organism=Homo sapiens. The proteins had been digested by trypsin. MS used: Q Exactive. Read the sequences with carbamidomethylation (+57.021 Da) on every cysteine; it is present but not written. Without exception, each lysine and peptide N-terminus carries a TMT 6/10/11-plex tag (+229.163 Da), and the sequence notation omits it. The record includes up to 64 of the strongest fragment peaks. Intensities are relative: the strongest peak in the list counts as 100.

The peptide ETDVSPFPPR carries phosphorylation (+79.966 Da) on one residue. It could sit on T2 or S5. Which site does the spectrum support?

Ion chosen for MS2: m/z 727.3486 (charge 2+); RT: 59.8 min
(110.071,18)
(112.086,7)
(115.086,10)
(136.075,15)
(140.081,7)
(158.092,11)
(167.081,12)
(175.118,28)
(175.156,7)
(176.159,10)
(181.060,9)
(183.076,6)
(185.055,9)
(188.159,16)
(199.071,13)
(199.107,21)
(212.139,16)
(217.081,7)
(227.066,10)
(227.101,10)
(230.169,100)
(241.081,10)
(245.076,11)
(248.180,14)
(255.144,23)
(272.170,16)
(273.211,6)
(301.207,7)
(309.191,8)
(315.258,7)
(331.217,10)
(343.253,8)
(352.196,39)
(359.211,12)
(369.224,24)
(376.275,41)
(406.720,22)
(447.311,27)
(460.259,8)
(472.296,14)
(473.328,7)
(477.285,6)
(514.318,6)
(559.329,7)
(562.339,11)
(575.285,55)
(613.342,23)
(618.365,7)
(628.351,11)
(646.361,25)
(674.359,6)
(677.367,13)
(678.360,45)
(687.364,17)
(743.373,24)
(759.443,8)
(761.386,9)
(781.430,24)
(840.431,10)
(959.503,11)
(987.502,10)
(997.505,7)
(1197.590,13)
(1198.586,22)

With the modification on S5 there is a fit to b2 at 460.259, b3 at 575.285 and b4 at 674.359; with it on T2 there is not. The residue carrying it is S5: ETDVS[Phospho]PFPPR.

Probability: 0.99
Fragment assignments: 175.12 y1, 272.17 y2, 369.22 y3, 613.34 y5, 359.21 b1, 460.26 b2, 575.29 b3, 674.36 b4, 158.09 y1-NH3, 255.14 y2-NH3, 352.20 y3-NH3, 781.43 y7-H3PO4, 997.51 y9-H3PO4, 743.37 b5-H3PO4, 840.43 b6-H3PO4, 987.50 b7-H3PO4, 331.22 a1, 646.36 a4, 678.36 parent-H3PO4++, 112.09 R-NH3 immonium, 230.17 tag ion